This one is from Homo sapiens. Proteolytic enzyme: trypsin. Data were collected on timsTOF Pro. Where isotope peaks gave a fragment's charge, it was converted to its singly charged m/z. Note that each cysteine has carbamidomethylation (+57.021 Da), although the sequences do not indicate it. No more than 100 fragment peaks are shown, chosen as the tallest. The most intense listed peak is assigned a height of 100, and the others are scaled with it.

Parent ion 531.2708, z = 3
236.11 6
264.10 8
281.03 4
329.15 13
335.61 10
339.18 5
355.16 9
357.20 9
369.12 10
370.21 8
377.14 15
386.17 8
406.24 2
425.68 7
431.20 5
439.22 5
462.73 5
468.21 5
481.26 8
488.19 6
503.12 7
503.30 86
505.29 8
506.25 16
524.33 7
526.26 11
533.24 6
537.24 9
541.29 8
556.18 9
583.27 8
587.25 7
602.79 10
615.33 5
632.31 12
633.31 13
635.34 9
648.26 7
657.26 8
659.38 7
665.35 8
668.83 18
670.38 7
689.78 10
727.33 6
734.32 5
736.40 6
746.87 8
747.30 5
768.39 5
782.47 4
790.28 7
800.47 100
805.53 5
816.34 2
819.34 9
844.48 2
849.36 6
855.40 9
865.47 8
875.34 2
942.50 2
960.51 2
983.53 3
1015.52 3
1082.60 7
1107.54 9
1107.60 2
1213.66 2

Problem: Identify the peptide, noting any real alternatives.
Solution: VGVNDFCPTVPKMK [firm]

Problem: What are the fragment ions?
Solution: 329.15: internal VND | 357.20: internal PKM | 370.21: b_4+ | 386.17: internal GVND | 406.24: y_3+ | 468.21: b_5-NH3+ | 503.30: y_4+ | 602.79: y_10-H2O++ | 632.31: b_6+ | 668.83: y_11++ | 746.87: y_13++ | 782.47: y_7-H2O+ | 800.47: y_7+ | 942.50: y_8-H2O+ | 960.51: y_8+

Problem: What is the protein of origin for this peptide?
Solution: Asporin (ASPN, Q9BXN1), residues 327 to 340.

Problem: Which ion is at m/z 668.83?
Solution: m/z 668.83 corresponds to y_11++, i.e. the last 11 residues (NDFCPTVPKMK), charge 2+.